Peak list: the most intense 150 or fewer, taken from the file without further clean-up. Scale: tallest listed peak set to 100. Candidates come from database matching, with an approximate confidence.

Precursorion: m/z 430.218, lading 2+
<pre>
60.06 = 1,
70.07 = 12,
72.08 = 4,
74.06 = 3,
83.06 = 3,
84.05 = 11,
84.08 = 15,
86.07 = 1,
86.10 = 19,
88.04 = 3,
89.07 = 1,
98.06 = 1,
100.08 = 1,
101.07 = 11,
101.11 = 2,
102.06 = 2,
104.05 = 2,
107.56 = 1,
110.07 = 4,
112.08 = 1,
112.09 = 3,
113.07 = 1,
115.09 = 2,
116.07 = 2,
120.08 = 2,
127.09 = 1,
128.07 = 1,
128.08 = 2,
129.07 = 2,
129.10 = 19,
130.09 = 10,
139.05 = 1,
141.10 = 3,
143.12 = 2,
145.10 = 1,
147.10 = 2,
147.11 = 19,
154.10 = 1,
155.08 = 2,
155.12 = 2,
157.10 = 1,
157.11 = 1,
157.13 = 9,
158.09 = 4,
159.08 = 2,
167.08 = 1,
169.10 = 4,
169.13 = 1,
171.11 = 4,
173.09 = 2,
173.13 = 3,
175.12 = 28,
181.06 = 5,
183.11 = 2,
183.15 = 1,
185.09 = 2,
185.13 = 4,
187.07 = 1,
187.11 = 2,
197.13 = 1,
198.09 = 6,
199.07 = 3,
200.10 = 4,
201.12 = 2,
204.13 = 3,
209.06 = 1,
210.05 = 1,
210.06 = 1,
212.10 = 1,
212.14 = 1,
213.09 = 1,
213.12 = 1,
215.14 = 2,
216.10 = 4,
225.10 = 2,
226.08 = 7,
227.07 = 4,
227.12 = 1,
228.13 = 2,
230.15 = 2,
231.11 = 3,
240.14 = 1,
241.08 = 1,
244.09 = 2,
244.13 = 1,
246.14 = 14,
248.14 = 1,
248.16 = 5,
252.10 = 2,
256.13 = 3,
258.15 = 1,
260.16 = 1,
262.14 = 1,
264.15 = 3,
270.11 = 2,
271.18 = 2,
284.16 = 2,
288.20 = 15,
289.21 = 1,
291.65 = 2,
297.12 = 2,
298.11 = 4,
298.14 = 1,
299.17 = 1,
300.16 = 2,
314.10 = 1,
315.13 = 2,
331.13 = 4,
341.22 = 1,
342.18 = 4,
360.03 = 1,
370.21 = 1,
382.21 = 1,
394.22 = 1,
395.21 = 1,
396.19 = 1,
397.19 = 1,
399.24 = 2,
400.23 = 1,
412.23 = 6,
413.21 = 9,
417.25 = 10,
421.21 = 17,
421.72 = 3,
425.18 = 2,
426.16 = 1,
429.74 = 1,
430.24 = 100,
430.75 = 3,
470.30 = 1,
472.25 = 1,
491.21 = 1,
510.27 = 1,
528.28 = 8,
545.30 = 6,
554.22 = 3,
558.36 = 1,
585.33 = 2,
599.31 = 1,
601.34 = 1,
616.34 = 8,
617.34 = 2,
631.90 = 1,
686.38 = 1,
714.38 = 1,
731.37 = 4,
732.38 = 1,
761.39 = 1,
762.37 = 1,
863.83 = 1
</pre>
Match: QDAQEIR
Probability correct: 99%
Other contenders: none
Chemical formula: C34H58N12O14 | Calculated monoisotopic mass: 858.4195 Da | Backbone bonds with an ion: 6 of 6 | From protein: Phosphoenolpyruvate carboxykinase [GTP] (pck-2, O02286) | Neutral mass: 858.421 Da
Fragment annotation: 84.05 immonium E-H2O, 86.10 immonium L/I, 88.04 immonium D, 101.07 a1, 102.06 immonium E, 112.09 immonium R-NH3, 157.11 y1-H2O, 158.09 y1-NH3, 175.12 y1, 216.10 a2, 226.08 b2-H2O, 227.07 b2-NH3, 244.09 b2, 264.15 y4-H2O^2, 271.18 y2-NH3, 288.20 y2, 289.21 y2 13C, 297.12 b3-H2O, 298.11 b3-NH3, 300.16 y5-NH3^2, 315.13 b3, 399.24 y3-H2O, 417.25 y3, 421.21 precursor-H2O^2, 421.72 precursor-H2O^2 13C, 425.18 b4-H2O, 426.16 b4-NH3, 528.28 y4-NH3, 545.30 y4, 554.22 b5-H2O, 599.31 y5-NH3, 616.34 y5, 617.34 y5 13C, 731.37 y6

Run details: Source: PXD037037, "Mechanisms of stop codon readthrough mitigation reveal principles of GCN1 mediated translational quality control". Species listed for the study: Caenorhabditis elegans and Homo sapiens. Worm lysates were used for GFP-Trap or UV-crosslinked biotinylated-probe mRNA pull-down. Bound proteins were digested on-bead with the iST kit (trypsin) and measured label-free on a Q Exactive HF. Digestion enzyme: trypsin. The measurements used Q Exactive HF as the mass spectrometer and HCD for fragmentation.